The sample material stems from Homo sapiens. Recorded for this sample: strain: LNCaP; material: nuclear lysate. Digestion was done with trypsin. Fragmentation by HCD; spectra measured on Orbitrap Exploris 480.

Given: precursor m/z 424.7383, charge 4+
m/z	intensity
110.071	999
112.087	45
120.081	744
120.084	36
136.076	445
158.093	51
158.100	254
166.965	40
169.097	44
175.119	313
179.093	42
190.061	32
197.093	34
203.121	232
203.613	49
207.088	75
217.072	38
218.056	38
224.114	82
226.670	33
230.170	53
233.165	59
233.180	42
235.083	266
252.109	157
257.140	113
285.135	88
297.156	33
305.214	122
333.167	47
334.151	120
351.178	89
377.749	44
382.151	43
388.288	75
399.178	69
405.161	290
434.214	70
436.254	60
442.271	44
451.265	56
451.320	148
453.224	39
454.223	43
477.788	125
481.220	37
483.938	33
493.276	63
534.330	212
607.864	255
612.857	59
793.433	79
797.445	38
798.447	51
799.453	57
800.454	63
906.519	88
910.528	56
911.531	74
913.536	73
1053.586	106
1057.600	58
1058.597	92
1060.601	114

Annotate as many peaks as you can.
110.071 → immonium H
112.087 → immonium R-17
120.081 → immonium F
158.093 → y1-17
175.119 → y1
203.121 → a2
224.114 → int NH-28
252.109 → int NH
257.140 → int HF-28
285.135 → int HF
305.214 → whole tag
351.178 → int VNH
377.749 → y3^2+
399.178 → int NHF
442.271 → y4^2+
451.265 → y8^3+
477.788 → y5^2+
534.330 → y6^2+
607.864 → y7^2+

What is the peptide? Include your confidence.
MVNHFIAEFK[TMTpro]R [near certain]